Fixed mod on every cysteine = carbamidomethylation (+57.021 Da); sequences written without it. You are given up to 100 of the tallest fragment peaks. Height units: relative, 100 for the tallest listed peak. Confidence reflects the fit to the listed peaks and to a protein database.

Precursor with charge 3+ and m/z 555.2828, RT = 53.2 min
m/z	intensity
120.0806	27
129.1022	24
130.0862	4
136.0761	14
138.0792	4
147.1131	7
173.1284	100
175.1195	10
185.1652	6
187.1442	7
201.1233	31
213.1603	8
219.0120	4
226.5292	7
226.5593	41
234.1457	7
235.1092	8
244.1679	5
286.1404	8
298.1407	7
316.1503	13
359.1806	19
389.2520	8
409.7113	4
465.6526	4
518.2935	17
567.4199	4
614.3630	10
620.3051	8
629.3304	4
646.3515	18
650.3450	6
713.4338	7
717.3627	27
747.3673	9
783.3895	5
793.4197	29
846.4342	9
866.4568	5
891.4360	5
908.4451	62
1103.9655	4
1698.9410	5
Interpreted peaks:
y1: 147.1131
y2: 234.1457
y5: 620.3051
y6: 717.3627
y6(2+): 359.1806
y7(2+): 409.7113
b7: 747.3673
b8: 846.4342
y1-H2O: 129.1022
y1-NH3: 130.0862
int. IDG: 286.1404
int. PAE: 298.1407
imm F: 120.0806
Candidate: FGEKIDGVTPAEWSK
How sure: 0.90
Calculated monoisotopic mass: 1662.8253 Da; Precursor mass error: +0.7 ppm; Cleavages seen: 6 of 14; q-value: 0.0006; Measured neutral mass: 1662.827 Da
Looks chimeric with: SLDFQETLR [z=2] - y1 175.1195, b2 201.1233, b3 316.1503, y3 389.2520, y4 518.2935, y5 646.3515, y6 793.4197, y7 908.4451

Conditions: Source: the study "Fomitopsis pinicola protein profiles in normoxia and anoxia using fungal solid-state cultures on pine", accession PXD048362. The specimen is from Fomitopsis pinicola. For digestion, trypsin was used. Source instrument: Orbitrap Exploris 480.